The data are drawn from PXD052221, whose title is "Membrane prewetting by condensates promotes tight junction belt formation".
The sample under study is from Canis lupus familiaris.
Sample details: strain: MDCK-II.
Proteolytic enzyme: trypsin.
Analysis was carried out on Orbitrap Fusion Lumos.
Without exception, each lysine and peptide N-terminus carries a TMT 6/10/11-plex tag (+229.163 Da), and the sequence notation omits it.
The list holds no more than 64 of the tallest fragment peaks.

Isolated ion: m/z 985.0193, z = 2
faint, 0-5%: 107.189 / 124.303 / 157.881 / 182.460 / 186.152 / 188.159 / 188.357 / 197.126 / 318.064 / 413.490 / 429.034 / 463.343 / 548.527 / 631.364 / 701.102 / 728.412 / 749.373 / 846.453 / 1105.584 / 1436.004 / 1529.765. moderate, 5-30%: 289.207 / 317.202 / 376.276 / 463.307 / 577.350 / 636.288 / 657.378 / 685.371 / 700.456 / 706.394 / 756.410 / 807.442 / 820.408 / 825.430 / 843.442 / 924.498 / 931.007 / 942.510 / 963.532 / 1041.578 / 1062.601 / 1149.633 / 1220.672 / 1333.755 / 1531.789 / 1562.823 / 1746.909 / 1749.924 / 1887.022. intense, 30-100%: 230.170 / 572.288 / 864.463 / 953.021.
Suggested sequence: SM[Oxidation]GDIASVVGTENSK (confidence 0.99)
Mods: oxidation on M2; Elemental formula: C76[13C]8H143N19[15N]2O30S; Calculated monoisotopic mass: 1968.0240 Da; Explained intensity: 79%; Backbone bonds with an ion: 12 of 14; Precursor neutral mass: 1968.024 Da; Order taken from the database: M2-D4
Peak identities: 376.276 = y1, 463.307 = y2, 577.350 = y3, 706.394 = y4, 807.442 = y5, 864.463 = y6, 963.532 = y7, 1062.601 = y8, 1149.633 = y9, 1220.672 = y10, 1333.755 = y11, 317.202 = b1, 636.288 = b4, 749.373 = b5, 820.408 = b6, 1105.584 = b9, 846.453 = y6-H2O, 572.288 = b4-CH4SO, 685.371 = b5-CH4SO, 756.410 = b6-CH4SO, 843.442 = b7-CH4SO, 942.510 = b8-CH4SO, 1041.578 = b9-CH4SO, 1529.765 = b14-CH4SO, 289.207 = a1, 953.021 = precursor-CH4SO^2, 230.170 = intact tag